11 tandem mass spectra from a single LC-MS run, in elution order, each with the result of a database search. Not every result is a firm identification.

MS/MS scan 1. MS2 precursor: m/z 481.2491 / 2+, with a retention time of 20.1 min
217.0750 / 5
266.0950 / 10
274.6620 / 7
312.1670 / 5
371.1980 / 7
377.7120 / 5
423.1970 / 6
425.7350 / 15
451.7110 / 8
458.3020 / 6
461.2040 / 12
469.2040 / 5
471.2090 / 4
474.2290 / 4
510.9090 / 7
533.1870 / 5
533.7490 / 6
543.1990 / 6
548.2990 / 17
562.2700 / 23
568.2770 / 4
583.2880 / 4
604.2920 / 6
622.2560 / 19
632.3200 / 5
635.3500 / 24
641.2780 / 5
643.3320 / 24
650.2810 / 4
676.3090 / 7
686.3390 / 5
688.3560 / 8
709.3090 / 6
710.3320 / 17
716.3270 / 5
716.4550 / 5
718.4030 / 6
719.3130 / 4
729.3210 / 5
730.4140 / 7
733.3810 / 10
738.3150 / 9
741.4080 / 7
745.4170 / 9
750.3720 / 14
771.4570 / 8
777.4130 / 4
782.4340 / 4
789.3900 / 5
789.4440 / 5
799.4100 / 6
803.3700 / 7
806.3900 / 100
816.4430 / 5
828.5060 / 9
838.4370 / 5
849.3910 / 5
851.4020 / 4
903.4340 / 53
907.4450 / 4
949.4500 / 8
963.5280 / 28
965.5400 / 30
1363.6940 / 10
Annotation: no ion series assigned
Top candidate: not identified

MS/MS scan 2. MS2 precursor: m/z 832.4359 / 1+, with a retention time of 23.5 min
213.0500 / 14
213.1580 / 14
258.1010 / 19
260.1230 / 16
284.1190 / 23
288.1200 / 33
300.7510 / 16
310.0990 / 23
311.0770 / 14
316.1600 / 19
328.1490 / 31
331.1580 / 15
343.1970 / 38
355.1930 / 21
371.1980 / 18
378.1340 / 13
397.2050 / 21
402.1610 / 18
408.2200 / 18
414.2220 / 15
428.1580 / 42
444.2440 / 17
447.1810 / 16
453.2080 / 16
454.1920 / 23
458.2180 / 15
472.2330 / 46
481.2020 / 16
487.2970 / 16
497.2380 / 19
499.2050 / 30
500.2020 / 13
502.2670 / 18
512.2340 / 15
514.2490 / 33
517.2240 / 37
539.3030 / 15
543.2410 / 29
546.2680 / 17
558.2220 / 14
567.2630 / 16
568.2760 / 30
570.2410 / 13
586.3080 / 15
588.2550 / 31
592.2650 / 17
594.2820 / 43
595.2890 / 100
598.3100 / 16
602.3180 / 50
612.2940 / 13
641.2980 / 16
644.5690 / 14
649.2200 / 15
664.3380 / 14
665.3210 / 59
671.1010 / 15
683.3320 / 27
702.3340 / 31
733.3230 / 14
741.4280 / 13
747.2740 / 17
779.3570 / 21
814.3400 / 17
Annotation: b3 +GEA 258.1010, b4 +I 371.1980, b5 +T 472.2330, y4-H2O 343.1970, y5-H2O 444.2440, b7-H2O 612.2940, b8-H2O 683.3320
Top candidate: GEAITSAAI, 80%

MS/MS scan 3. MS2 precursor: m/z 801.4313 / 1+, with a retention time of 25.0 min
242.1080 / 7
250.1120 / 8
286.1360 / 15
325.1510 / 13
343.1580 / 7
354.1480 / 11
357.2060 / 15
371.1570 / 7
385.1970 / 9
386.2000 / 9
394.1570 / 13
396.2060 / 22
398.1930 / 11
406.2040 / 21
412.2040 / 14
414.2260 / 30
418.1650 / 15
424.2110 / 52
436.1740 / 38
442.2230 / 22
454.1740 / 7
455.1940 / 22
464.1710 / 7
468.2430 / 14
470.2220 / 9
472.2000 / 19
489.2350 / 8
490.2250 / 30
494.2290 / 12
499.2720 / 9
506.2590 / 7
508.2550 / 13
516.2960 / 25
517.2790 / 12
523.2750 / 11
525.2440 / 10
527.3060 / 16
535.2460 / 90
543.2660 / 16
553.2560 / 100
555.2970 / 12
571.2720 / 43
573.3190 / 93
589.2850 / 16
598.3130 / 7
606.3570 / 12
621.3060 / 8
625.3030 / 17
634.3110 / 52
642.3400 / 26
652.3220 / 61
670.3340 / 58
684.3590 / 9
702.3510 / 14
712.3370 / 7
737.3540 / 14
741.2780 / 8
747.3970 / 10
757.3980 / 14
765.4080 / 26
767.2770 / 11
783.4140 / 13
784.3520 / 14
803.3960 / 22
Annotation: y5 516.2960, y6 +G 573.3190, y7 +E 702.3510, b3 +VEG 286.1360, b5 +PS 470.2220, b6 +T 571.2720, b7 +V 670.3340, y6-H2O 555.2970, y7-H2O 684.3590, b6-H2O 553.2560, b7-H2O 652.3220, a5 442.2230, a6 543.2660, a7 642.3400, p-H2O 783.4140, int. GPS 242.1080, int. GPST 343.1580, int. EGPS 371.1570
Top candidate: VEGPSTVL, 85%; or VEGGEVVL, 15%
The fragments do not clearly separate these candidates.

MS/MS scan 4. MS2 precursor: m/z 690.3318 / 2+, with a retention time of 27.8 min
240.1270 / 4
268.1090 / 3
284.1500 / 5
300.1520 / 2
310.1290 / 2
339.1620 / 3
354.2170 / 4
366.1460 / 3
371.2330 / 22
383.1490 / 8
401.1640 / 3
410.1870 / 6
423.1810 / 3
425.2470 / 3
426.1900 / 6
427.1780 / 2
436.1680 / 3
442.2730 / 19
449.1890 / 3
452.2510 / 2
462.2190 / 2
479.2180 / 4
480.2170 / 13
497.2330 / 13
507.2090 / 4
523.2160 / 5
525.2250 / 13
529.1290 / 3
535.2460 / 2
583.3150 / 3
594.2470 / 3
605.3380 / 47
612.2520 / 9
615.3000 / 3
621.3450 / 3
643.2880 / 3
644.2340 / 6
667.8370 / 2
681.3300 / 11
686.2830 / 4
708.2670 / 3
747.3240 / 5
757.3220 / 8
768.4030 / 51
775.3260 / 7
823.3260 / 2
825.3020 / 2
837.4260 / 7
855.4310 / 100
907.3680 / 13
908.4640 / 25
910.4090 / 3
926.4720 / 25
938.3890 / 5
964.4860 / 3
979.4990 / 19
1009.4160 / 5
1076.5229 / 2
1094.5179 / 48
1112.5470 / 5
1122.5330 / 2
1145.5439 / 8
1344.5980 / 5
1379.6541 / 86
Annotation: no ion series assigned
Top candidate: none found

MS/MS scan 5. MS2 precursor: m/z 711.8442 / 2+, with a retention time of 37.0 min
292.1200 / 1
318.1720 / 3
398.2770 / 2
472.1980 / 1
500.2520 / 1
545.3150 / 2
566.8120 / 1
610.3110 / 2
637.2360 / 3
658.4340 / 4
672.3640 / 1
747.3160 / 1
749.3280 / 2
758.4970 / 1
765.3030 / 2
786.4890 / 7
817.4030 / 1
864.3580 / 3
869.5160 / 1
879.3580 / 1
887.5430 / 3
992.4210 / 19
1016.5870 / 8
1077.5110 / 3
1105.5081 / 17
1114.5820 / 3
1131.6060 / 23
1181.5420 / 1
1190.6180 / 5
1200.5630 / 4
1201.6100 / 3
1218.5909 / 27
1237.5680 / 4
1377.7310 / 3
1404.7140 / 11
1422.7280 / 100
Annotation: y2 +LW 318.1720, b6 749.3280, b7 +D 864.3580, b8 +Q 992.4210, b9 +L 1105.5081, b10 +L 1218.5909, b10-H2O 1200.5630, a9 1077.5110, int. DDQL 472.1980
Top candidate: KVYENDDQLLW, 95%

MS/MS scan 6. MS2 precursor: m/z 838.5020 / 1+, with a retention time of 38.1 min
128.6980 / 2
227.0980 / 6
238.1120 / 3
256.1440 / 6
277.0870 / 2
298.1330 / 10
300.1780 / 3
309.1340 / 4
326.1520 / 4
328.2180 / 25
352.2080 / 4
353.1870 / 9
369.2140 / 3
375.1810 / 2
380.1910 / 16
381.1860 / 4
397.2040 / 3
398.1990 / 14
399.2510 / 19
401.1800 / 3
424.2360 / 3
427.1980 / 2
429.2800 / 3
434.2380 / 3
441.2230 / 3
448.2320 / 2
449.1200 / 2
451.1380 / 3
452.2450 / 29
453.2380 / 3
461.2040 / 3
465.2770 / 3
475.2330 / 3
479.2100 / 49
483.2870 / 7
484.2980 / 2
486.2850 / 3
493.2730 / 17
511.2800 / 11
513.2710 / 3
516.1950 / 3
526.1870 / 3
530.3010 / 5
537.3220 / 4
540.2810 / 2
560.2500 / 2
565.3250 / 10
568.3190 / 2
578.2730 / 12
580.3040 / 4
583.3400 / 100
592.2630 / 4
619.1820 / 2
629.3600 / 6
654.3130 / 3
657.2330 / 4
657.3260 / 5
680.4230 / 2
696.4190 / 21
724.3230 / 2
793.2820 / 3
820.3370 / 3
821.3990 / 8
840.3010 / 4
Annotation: y3 +PVL 328.2180, y4 +A 399.2510, y5 +S 486.2850, y6 +P 583.3400, y7 +I 696.4190, b6 511.2800, y6-H2O 565.3250, b6-H2O 493.2730, a6 483.2870, int. AIPS 369.2140, int. PSAPV 452.2450, a6 13C 484.2980
Top candidate: AAIPSAPVL, 75%; or VGVPSAPVL, 15%
The fragments do not clearly separate these candidates.

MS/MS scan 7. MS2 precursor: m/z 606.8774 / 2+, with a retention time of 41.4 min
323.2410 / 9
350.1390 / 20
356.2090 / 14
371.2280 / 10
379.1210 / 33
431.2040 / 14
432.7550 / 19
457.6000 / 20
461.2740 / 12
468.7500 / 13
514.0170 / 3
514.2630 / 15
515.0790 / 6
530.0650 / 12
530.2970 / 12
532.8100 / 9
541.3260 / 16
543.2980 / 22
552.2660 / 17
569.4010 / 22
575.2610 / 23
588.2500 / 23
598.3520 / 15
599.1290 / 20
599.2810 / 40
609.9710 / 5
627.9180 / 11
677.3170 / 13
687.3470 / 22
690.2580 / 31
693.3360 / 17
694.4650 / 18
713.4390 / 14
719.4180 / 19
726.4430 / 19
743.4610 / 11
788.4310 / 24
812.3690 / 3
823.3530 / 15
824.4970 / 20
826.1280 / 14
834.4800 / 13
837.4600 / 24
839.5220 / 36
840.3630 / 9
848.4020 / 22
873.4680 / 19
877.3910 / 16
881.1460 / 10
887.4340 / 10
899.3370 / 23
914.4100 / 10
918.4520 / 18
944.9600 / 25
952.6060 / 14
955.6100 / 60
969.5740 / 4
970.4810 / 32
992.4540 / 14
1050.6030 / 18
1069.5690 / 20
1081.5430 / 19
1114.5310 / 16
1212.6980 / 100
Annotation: y8 955.6100, b3 +KEL 371.2280, b5 +QV 598.3520, b6 +K 726.4430, b7 +L 839.5220, b8 +L 952.6060, b9 2+ +E 541.3260, y3-H2O 356.2090, y7-H2O 824.4970, b9-NH3 2+ 532.8100
Top candidate: KELQVKLLEL, 95%

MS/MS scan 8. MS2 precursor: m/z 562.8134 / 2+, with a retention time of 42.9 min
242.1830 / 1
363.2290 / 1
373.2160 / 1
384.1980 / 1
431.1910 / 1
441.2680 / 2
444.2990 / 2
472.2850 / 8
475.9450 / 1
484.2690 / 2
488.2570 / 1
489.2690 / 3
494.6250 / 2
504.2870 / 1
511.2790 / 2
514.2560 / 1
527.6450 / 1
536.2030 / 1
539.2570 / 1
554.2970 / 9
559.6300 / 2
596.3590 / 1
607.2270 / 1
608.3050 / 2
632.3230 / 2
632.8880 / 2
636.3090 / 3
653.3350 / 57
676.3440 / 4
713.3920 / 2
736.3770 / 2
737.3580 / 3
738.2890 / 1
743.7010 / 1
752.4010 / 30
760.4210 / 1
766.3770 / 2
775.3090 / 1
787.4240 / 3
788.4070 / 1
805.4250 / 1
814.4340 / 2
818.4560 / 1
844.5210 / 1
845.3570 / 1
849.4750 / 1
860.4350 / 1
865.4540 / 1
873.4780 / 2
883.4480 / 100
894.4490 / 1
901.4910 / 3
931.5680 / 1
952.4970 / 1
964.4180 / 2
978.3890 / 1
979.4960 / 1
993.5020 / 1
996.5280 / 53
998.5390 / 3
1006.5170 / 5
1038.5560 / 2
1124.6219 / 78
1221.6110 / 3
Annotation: y5 653.3350, y6 +V 752.4010, y7 +M 883.4480, y8 +L 996.5280, b2 +KL 242.1830, b3 +M 373.2160, b4 +V 472.2850, b6 2+ +PR 363.2290, y4-NH3 539.2570, y5-NH3 636.3090, y7-H2O 865.4540, y8-NH3 979.4960, a4 444.2990, p-NH3 2+ 554.2970, p 1124.6219, int. MVPR 484.2690, int. PRFS 488.2570
Top candidate: KLMVPRFSF, 90%

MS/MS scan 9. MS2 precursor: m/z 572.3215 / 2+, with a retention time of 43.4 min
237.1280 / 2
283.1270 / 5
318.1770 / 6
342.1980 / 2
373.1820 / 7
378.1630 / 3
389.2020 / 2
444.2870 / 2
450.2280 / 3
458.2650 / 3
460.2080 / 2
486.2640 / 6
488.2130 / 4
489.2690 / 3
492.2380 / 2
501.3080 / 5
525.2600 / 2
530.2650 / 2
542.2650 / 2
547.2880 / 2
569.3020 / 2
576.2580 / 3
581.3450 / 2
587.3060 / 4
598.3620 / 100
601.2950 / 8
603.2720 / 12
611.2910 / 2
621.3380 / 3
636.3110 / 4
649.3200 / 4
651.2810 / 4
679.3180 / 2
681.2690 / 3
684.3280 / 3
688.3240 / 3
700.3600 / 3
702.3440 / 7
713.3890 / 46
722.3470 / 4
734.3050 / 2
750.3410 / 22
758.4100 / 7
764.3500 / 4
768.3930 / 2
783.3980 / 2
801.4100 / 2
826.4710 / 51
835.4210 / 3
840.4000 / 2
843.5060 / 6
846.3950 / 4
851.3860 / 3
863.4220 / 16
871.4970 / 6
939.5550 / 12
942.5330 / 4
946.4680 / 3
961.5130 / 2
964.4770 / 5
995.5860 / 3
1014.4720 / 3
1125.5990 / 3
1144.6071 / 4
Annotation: y5 713.3890, b3 +FIG 318.1770, b7 826.4710, b8 +L 939.5550
Top candidate: FIGIFTFLW, 25%; or VLERTGGLLGE, 20%
The fragments do not clearly separate these candidates.
Another precursor seems to contribute: SERDVYLTY (2+, m/z 573.27): y2 283.1270, b3 373.1820, b4 488.2130, b6 750.3410, b7 863.4220, b8 964.4770

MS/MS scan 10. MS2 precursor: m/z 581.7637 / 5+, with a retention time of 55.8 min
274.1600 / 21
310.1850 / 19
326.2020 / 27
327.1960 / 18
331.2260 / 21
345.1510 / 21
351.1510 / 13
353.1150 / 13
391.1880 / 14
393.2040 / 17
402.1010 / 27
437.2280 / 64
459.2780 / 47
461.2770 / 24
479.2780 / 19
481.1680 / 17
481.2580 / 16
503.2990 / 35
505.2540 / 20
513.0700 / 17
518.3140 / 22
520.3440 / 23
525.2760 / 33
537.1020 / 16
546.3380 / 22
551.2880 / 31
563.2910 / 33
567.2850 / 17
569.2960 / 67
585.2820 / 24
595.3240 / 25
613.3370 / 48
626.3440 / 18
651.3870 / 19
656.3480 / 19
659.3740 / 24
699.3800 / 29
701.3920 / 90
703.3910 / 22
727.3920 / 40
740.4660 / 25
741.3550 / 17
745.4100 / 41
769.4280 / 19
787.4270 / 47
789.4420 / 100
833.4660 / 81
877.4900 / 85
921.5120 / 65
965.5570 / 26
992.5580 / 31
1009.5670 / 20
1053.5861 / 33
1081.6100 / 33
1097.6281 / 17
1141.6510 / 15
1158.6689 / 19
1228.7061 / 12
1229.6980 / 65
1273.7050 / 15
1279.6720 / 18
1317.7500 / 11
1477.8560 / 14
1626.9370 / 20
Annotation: no ion series assigned
Top candidate: no reliable match

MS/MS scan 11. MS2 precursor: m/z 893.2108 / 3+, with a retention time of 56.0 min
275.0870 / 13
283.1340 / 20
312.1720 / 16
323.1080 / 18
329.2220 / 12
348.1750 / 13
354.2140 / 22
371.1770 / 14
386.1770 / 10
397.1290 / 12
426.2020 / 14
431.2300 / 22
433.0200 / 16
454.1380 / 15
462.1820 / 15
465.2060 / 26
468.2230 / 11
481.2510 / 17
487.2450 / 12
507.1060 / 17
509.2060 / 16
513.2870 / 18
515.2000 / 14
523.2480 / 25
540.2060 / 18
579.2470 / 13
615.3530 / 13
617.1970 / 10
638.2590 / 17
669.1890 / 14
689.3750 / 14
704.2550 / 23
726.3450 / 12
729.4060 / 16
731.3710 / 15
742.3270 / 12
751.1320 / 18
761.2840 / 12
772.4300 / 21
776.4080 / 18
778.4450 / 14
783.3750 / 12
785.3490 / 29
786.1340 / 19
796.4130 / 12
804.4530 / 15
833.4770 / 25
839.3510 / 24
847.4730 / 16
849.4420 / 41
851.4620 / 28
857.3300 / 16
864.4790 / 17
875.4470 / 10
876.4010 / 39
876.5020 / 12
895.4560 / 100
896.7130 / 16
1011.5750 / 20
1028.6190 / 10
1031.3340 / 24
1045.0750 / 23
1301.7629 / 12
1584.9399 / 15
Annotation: no ion series assigned
Top candidate: unidentified

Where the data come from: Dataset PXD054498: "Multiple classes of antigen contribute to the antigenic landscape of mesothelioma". Sample organism: Homo sapiens. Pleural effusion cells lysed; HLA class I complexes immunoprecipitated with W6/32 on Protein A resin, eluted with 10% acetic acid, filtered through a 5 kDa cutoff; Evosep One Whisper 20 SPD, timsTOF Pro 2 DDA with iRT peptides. Sample details: material: pleural effusion cells; clinical group: epithelioid malignant pleural mesothelioma; extract: HLA class I peptides (W6/32 immunoprecipitation). Protease treatment was omitted before the peptides were measured. Instrument of acquisition: Bruker Daltonics timsTOF series.